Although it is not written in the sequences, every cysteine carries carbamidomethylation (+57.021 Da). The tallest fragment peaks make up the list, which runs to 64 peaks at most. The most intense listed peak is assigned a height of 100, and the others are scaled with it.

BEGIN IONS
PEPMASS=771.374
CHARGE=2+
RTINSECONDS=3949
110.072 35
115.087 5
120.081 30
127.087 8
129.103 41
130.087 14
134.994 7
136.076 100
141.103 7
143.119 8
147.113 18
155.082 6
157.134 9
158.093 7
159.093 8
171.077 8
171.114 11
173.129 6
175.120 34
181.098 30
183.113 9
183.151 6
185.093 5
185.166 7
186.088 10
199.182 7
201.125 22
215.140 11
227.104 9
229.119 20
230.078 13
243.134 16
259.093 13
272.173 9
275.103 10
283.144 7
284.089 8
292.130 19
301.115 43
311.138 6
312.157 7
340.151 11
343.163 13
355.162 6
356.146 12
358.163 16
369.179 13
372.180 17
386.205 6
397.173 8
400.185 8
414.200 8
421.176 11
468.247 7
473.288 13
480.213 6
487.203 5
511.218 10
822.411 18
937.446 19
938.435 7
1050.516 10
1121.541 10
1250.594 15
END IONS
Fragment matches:
175.120 → y1
473.288 → y4
822.411 → y7
937.446 → y8
1050.516 → y9
1121.541 → y10
1250.594 → y11
292.130 → b2
421.176 → b3
158.093 → y1-NH3
275.103 → b2-NH3
301.115 → internal-DNA
414.200 → internal-DNAL
136.076 → imm Y
Top candidate: YQEALDAYDNALR
Est. probability: 90%
Formula: C67H100N18O24 | Monoisotopic mass: 1540.7158 Da | Matched intensity: 35% | Cleavages seen: 7 of 12 | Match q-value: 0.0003 | Measured neutral mass: 1540.733 Da | Order not fixed by the main ion series: Y1-Q2, A7-D9, N10-L12

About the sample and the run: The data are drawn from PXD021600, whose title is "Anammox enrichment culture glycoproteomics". Species listed for the study: Candidatus Kuenenia stuttgartensis and Candidatus Brocadia sapporoensis. Conditions of this sample: material: enrichment culture biomass. The digesting enzyme was trypsin. Instrument and fragmentation method: Q Exactive, HCD.